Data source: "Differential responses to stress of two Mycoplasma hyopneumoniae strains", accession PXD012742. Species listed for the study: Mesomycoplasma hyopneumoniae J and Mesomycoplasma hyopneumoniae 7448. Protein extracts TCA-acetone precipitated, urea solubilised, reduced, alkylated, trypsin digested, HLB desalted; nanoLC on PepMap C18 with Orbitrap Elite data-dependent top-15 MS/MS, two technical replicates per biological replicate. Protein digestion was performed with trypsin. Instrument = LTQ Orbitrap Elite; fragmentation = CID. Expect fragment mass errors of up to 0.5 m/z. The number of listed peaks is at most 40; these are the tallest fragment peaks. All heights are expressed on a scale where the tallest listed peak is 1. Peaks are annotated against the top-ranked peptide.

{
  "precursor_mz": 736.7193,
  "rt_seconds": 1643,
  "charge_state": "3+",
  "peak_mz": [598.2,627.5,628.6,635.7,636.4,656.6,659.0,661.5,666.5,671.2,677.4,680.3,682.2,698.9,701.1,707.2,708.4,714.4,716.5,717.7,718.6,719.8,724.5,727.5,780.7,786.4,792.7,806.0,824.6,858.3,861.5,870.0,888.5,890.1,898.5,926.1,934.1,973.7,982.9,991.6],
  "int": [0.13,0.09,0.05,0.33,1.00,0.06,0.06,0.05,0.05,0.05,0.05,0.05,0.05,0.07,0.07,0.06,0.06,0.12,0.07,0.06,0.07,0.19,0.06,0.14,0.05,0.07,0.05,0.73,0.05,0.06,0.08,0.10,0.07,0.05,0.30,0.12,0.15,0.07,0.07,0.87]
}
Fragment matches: 806.0 -> y14²⁺, 870.0 -> y15²⁺, 898.5 -> y16²⁺, 934.1 -> y17²⁺, 991.6 -> y18²⁺, 598.2 -> b6
Candidate: IIDAGQPLSLQVHPDDQYAK
Confidence: fairly high, 90%
Theoretical neutral mass: 2207.1222 Da
Share of listed intensity explained: 39%
Cleavages seen: 5 of 19
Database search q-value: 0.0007
Protein: Putative mannose-6-phosphate isomerase (MHJ_0491, Q4A9J4)
Residues: 85-104
Protein's organism: Mesomycoplasma hyopneumoniae
Residues the ladder does not order: P7-K20